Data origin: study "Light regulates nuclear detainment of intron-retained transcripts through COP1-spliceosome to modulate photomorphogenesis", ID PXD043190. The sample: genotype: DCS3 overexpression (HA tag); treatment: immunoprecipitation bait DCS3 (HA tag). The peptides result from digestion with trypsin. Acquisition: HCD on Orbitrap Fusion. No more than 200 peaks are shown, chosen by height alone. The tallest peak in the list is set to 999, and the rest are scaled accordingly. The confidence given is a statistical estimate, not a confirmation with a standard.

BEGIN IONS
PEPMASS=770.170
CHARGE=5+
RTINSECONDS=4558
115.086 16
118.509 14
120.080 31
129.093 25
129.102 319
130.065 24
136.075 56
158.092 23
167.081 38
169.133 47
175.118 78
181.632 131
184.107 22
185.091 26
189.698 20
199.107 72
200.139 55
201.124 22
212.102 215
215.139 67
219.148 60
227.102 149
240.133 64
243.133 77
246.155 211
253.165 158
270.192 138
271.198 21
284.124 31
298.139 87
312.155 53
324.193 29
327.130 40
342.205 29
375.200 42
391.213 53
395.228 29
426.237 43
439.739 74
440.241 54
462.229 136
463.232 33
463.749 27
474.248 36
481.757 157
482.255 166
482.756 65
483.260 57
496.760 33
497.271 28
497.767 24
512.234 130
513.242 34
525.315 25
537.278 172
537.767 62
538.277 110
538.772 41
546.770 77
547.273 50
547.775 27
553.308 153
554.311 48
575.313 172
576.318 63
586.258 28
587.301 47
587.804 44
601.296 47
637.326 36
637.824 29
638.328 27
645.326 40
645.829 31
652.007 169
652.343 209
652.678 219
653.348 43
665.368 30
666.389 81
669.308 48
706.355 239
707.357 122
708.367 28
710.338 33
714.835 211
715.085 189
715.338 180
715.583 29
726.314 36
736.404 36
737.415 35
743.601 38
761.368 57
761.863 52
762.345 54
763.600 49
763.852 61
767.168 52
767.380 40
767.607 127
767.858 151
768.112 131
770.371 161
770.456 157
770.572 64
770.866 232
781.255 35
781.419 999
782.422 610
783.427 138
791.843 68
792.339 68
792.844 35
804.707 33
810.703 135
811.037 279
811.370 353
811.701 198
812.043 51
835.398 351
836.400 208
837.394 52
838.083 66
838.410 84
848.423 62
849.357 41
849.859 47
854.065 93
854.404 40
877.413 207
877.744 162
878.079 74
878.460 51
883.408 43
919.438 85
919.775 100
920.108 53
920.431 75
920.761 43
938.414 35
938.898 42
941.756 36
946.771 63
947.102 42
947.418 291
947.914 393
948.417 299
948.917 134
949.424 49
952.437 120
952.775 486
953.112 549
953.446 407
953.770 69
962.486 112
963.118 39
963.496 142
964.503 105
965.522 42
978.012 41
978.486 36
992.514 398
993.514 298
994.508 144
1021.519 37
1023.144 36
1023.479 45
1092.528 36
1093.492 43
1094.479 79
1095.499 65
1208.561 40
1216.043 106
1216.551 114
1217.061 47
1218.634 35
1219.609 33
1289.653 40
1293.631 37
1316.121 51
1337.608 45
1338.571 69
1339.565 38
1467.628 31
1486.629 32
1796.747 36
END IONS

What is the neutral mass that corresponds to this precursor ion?
In daltons, 3845.814, from (m/z − 1.00728) × 5.

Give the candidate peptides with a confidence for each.
LRPGEIDPNPEAKPARPDPVDMDEDEKEMLSEAR
Conf.: firm, 99%

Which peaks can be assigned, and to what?
175.118 [y1] | 246.155 [y2] | 375.200 [y3] | 462.229 [y4] | 575.313 [y5] | 706.355 [y6] | 835.398 [y7] | 963.496 [y8] | 482.255 [y8++] | 1092.528 [y9] | 546.770 [y9++] | 726.314 [y12++] | 791.843 [y13++] | 849.357 [y14++] | 1796.747 [y15] | 947.418 [y16++] | 810.703 [y21+++] | 952.437 [y25+++] | 270.192 [b2] | 553.308 [b5] | 666.389 [b6] | 781.419 [b7] | 391.213 [b7++] | 878.460 [b8] | 439.739 [b8++] | 992.514 [b9] | 496.760 [b9++] | 1218.634 [b11] | 1289.653 [b12] | 645.326 [b12++] | 652.007 [b18+++] | 158.092 [y1-NH3] | 537.767 [y9-H2O++] | 938.414 [y16-H2O++] | 938.898 [y16-NH3++] | 253.165 [b2-NH3] | 601.296 [b11-NH3++] | 525.315 [a5] | 184.107 [internal PN-CO] | 199.107 [internal PE-CO] | 200.139 [internal AK] | 201.124 [internal LS] | 212.102 [internal PN] | 215.139 [internal EI-CO] | 227.102 [internal PE] | 243.133 [internal EI] | 284.124 [internal PGE] | 298.139 [internal PEA] | 312.155 [internal DPV] | 327.130 [internal DPN] | 426.237 [internal PEAK] | 512.234 [internal PGEID] | 537.278 [internal PARPD] | 637.326 [internal PNPEAK] | 271.198 [b2 isotope] | 440.241 [b8++ isotope] | 463.232 [y4 isotope] | 482.756 [y8++ isotope] | 483.260 [y8++ 2nd isotope] | 513.242 [internal PGEID isotope] | 538.277 [internal PARPD isotope] | 547.273 [y9++ isotope] | 547.775 [y9++ 2nd isotope] | 554.311 [b5 isotope] | 576.318 [y5 isotope] | 638.328 [internal PNPEAK isotope] | 645.829 [b12++ isotope] | 652.343 [b18+++ isotope] | 652.678 [b18+++ 2nd isotope] | 707.357 [y6 isotope] | 708.367 [y6 2nd isotope] | 782.422 [b7 isotope] | 783.427 [b7 2nd isotope] | 792.339 [y13++ isotope] | 792.844 [y13++ 2nd isotope] | 811.037 [y21+++ isotope] | 811.370 [y21+++ 2nd isotope] | 811.701 [y21+++ 3rd isotope] | 836.400 [y7 isotope] | 849.859 [y14++ isotope] | 947.914 [y16++ isotope] | 948.417 [y16++ 2nd isotope] | 948.917 [y16++ 3rd isotope] | 964.503 [y8 isotope] | 993.514 [b9 isotope]

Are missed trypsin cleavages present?
The enzyme failed to cut after K27, giving a count of 1.